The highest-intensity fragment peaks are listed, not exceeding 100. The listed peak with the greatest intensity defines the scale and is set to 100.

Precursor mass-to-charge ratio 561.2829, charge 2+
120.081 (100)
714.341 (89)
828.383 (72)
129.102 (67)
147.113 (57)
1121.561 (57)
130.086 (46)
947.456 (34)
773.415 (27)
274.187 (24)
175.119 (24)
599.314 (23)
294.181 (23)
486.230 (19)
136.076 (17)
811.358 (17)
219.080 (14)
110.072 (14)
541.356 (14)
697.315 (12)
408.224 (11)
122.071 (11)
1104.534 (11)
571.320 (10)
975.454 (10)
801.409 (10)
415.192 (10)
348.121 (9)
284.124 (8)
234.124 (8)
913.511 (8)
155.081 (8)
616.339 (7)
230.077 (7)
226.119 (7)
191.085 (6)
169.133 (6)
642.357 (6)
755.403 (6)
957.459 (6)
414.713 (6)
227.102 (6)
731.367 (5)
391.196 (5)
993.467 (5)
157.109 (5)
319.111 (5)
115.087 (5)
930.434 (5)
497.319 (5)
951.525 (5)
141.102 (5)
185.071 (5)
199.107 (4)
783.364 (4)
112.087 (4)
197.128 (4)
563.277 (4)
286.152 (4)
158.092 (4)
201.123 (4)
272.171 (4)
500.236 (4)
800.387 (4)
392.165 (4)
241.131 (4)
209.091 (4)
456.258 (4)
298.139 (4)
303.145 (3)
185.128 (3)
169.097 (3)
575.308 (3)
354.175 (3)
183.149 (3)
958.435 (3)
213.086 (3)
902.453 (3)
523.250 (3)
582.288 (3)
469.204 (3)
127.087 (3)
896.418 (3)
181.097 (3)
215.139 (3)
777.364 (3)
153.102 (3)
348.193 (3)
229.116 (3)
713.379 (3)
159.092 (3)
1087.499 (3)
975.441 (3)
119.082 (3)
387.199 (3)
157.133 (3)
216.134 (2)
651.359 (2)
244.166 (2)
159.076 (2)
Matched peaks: 147.113: y1 +K | 294.181: y2 +F | 408.224: y3 +N | 523.250: y4 +D | 286.152: b2 +RE | 415.192: b3 +E | 486.230: b4 +A | 599.314: b5 +L | 714.341: b6 +D | 828.383: b7 +N | 975.454: b8 +F | 129.102: y1-H2O | 130.086: y1-NH3 | 391.196: y3-NH3 | 469.204: b4-NH3 | 582.288: b5-NH3 | 697.315: b6-NH3 | 811.358: b7-NH3 | 387.199: a3 | 571.320: a5 | 800.387: a7 | 947.456: a8 | 1121.561: prec | 157.133: internal AL-CO | 185.128: internal AL | 201.123: internal LD-CO | 229.116: internal LD | 230.077: internal DN | 112.087: Imm-R-NH3 | 120.081: Imm-F
Likeliest peptide: REEALDNFK (confidence 0.99)
Mass error: -0.0 ppm | Explained intensity: 62% | Precursor neutral mass: 1120.551 Da | Residues the ladder does not order: R1-E2

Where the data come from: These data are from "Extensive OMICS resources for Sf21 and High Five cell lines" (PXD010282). Organisms in this study: Spodoptera frugiperda and Trichoplusia ni. Recorded for this sample: strain: Sf21; material: cells; extract: tryptic peptides, high pH reversed-phase prefractionated; method: MaxQuant Andromeda peak list, HCD FTMS. Digest: trypsin. These are deconvoluted peaks, so an ion of higher charge, the precursor included, can appear at its 1+ m/z.